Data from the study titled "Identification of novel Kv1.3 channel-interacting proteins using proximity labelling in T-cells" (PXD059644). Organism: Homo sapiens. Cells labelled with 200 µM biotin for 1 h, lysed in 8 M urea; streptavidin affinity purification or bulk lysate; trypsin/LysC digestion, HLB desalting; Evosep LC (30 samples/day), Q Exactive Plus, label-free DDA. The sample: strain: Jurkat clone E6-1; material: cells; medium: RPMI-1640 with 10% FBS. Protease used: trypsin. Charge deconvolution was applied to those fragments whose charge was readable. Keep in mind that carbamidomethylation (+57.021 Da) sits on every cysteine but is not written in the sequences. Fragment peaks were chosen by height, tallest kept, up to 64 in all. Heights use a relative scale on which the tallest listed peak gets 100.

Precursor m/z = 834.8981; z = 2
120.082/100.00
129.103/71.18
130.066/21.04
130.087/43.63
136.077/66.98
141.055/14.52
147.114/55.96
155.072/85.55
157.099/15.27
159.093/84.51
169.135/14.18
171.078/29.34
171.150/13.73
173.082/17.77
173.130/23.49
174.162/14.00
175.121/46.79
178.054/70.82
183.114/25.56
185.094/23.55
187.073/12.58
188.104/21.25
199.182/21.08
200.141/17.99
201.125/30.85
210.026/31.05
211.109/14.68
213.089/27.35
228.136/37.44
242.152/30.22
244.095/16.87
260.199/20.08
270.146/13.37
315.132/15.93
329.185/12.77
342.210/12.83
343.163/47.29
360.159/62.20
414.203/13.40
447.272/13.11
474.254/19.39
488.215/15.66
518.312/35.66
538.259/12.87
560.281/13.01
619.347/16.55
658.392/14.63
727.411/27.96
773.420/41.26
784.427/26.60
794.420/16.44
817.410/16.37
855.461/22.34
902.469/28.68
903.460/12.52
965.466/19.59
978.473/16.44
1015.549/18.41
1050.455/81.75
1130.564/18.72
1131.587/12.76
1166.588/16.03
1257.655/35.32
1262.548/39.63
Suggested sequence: SREDVSNFDPDFIK, 0.90
PTMs: none; Chemical formula: C73H109N19O26; Calculated monoisotopic mass: 1667.7791 Da; Precursor mass error: +1.5 ppm; Bond coverage: 5 of 13; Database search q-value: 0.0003; Species: Homo sapiens
Peak labels: 147.114 y1, 260.199 y2, 619.347 y5, 488.215 b4, 1050.455 b9, 1262.548 b11, 129.103 y1-18, 130.087 y1-17, 978.473 y8-17, 360.159 internal FDP, 120.082 imm(F)